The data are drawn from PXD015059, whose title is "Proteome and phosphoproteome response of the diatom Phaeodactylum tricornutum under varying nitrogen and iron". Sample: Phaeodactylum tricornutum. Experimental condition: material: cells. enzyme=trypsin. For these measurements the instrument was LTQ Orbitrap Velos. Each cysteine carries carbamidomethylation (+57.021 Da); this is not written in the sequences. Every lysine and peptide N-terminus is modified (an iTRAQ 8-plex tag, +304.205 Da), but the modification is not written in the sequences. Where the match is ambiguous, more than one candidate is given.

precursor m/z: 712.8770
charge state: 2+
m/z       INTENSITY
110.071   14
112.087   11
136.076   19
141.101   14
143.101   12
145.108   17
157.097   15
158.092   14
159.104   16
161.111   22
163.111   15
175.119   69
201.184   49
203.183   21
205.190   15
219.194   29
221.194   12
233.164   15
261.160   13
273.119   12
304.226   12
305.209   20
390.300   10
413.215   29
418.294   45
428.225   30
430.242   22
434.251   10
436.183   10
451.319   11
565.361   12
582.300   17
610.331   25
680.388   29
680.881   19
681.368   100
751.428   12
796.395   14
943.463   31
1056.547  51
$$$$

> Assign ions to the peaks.
y_1 = 175.119, y_4 = 430.242, b_1 = 418.294, b_2 = 565.361, b_3 = 680.388, b_4 = 751.428, y_1-NH3 = 158.092, y_4-NH3 = 413.215, y_6-CH4SO = 610.331, y_7-CH4SO = 681.368, y_8-CH4SO = 796.395, y_9-CH4SO = 943.463, a_1 = 390.300, parent-CH4SO++ = 680.881, immonium R-NH3 = 112.087, whole tag = 305.209

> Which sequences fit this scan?
LFDAPM[Oxidation]PGTR [99%]

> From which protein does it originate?
Uncharacterized protein (PTTT1_LOCUS10466, A0A8J9S4M6), residues 202 to 211.

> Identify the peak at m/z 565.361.
m/z 565.361 represents b_2, namely the first 2 residues (LF), charge 1+.